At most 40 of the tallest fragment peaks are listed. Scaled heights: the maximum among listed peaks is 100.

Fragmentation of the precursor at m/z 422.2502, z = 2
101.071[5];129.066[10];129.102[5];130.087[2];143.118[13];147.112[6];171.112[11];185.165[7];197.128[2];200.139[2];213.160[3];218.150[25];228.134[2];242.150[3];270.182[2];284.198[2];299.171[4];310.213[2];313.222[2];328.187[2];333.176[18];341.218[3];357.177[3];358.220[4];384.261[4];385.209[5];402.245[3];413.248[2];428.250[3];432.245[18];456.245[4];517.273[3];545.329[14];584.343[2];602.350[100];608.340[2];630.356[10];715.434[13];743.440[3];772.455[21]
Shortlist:
1) AGLGLVDAK | secure
Modifications: none; Formula: C37H66N10O12; Precursor error: -0.4 ppm; Matched intensity: 86%; Measured neutral mass: 842.486 Da
Peak labels: {"y6": 602.350, "y2": 218.150, "y8": 772.455, "y4": 432.245, "y3": 333.176, "y5": 545.329, "y7": 715.434, "internal GL-CO": 143.118, "internal GL": 171.112, "b2": 129.066, "y1": 147.112, "y1-H2O": 129.102, "internal GLVD": 385.209, "a2": 101.071, "y7²⁺": 358.220, "b4": 299.171, "b3": 242.150, "internal GLGL": 341.218, "b7-H2O": 608.340, "internal LVD": 328.187, "internal GLG": 228.134, "prec-H2O²⁺": 413.248, "y2-H2O": 200.139, "y1-NH3": 130.087, "y6-H2O": 584.343, "internal GLV": 270.182, "internal LGL": 284.198}
Further peaks fit a co-eluting peptide: VLLDVQR/2 at m/z 421.76, with b2 213.160, y3 402.245, y4 517.273, y5 630.356, y6 743.440

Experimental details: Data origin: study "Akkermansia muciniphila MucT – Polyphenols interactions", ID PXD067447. The sample was taken from Akkermansia muciniphila ATCC BAA-835. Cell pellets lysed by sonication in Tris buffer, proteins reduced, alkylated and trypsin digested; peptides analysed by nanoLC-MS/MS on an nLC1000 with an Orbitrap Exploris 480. Sample conditions: strain: MucT (ATCC BAA-835); material: cells; medium: basal medium; treatment: vehicle control; time: 21 h. Proteolysis: trypsin. Instrument: Orbitrap Exploris 480; fragmentation: HCD.